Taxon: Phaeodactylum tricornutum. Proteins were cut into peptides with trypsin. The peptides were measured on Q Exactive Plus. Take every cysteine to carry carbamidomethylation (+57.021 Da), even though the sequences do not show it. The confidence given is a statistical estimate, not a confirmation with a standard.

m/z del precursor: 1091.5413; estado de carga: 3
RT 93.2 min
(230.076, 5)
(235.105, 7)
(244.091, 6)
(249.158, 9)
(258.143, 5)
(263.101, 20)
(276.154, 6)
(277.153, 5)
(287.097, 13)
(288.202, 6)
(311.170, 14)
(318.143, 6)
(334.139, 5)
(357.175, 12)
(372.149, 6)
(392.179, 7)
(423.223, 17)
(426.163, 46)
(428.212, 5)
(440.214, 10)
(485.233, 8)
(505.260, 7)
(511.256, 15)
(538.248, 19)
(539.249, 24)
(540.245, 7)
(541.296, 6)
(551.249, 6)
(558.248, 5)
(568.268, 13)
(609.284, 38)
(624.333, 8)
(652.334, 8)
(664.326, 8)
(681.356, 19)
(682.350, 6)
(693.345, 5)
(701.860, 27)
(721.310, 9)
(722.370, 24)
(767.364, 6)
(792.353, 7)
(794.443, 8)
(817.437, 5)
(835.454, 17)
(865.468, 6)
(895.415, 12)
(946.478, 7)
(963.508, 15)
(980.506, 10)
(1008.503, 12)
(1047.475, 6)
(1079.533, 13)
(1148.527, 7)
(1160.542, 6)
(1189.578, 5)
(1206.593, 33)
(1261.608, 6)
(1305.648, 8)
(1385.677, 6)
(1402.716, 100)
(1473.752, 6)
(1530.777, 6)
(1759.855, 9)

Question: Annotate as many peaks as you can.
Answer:
* 276.15 = y2
* 423.22 = y3
* 538.25 = y4
* 609.28 = y5
* 722.37 = y6
* 835.45 = y7
* 963.51 = y8
* 1206.59 = y10
* 1305.65 = y11
* 1402.72 = y12
* 701.86 = y12++
* 1473.75 = y13
* 1530.78 = y14
* 1759.86 = y16
* 1189.58 = y22++
* 263.10 = b2
* 426.16 = b3
* 539.25 = b4
* 652.33 = b5
* 767.36 = b6
* 895.42 = b7
* 1008.50 = b8
* 1079.53 = b9
* 258.14 = y2-H2O
* 817.44 = y7-H2O
* 946.48 = y8-NH3
* 1385.68 = y12-NH3
* 693.35 = y12-NH3++
* 235.11 = a2
* 511.26 = a4
* 624.33 = a5
* 980.51 = a8
* 230.08 = internal DN
* 244.09 = internal DQ
* 249.16 = internal YI-CO
* 277.15 = internal YI
* 287.10 = internal DNG
* 311.17 = internal PVN
* 334.14 = internal ADF
* 357.18 = internal LDQ
* 372.15 = internal NEQ
* 392.18 = internal DYI
* 428.21 = internal DQLA
* 440.21 = internal PVNE
* 485.23 = internal NEQL
* 505.26 = internal DYIL
* 568.27 = internal PVNEQ
* 681.36 = internal PVNEQL

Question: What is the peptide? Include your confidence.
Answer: FDYILDQLAYTAVDNGAPVNEQLIADFEK - 99%